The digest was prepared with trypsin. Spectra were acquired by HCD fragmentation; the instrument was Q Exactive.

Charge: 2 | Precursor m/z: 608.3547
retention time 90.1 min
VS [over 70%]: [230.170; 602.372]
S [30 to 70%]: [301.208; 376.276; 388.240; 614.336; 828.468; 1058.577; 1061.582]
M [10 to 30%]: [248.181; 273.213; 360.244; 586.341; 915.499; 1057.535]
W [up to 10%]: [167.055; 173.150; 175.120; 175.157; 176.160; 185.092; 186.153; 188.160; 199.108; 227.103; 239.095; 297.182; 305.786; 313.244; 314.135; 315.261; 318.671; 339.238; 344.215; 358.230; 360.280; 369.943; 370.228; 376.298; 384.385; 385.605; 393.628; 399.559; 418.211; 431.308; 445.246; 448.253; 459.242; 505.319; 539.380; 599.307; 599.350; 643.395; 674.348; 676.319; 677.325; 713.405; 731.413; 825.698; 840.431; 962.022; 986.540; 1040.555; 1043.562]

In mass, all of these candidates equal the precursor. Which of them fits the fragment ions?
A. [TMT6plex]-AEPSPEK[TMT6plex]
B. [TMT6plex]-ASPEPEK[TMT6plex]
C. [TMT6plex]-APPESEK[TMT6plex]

Selected: B, [TMT6plex]-ASPEPEK[TMT6plex]. Series b and y, matched ions: 7 for A, 10 for B and 5 for C.

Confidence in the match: confident, 99%
Assignments:
y1: 376.28
y2: 505.32
y3: 602.37
y4: 731.41
y5: 828.47
y6: 915.50
b1: 301.21
b2: 388.24
b4: 614.34
b6: 840.43
y4-H2O: 713.41
b2-H2O: 370.23
a1: 273.21
a2: 360.24
a4: 586.34
prec-H2O^2: 599.35
internal SP: 185.09
internal PE-CO: 199.11
internal PE: 227.10
internal SPE: 314.14
tag ion: 230.17